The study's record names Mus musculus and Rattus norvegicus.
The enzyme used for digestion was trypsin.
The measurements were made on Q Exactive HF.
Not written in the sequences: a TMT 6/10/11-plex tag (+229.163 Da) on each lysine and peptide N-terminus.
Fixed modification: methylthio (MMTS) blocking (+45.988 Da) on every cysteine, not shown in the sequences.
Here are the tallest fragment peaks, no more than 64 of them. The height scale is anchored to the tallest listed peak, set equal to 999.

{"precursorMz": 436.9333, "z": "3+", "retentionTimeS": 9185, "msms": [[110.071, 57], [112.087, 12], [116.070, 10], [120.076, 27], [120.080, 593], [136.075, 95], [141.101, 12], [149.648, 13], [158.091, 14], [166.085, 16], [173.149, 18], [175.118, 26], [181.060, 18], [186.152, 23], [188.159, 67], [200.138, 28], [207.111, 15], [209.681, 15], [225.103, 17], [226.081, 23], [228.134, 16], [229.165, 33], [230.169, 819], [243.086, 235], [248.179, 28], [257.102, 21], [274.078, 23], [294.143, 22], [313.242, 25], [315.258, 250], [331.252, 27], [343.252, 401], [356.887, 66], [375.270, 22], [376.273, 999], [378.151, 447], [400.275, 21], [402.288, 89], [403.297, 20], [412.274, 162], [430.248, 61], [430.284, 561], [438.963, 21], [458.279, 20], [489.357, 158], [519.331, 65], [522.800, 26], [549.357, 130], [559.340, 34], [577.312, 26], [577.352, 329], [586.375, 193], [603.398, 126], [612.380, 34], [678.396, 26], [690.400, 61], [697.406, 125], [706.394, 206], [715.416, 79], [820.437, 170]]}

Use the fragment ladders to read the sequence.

Charge 3+ and m/z 436.9333 put the neutral mass of the precursor at 1307.778 Da.

From a start of water plus a proton (19.018), the y ions read from the C-terminal end:
y1 376.273: +357.255 = K(+229.16)
y2 489.357: +113.084 = L/I
y3 603.398: +114.041 = N
Remainder from the last y ion to MH+: 705.39 = a gap (residues unknown)

b ladder (N-terminus first), start = proton (1.007):
b1 343.252: +342.245 = L/I with the terminal +229.16
b2 430.284: +87.032 = S
b3 577.352: +147.068 = F
b4 706.394: +129.042 = E
b5 820.437: +114.043 = N
MH+ less water exceeds the last b ion by 470.34, corresponding to a gap (could be K(+229.16) + L/I, in either order)

So the match is ISFENLK, and its mass works out to 1307.785 Da. The steps do not tell L from I, so the letters chosen there are not shown by the ladders.

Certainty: secure
Fragment matches: 120.080 (immonium F), 200.138 (int. NL-CO), 228.134 (int. NL), 230.169 (intact tag), 315.258 (a1), 343.252 (b1), 376.273 (y1), 402.288 (a2), 412.274 (b2-H2O), 430.284 (b2), 489.357 (y2), 549.357 (a3), 559.340 (b3-H2O), 577.352 (b3), 586.375 (y3-NH3), 603.398 (y3), 678.396 (a4), 706.394 (b4), 715.416 (y4-NH3), 820.437 (b5)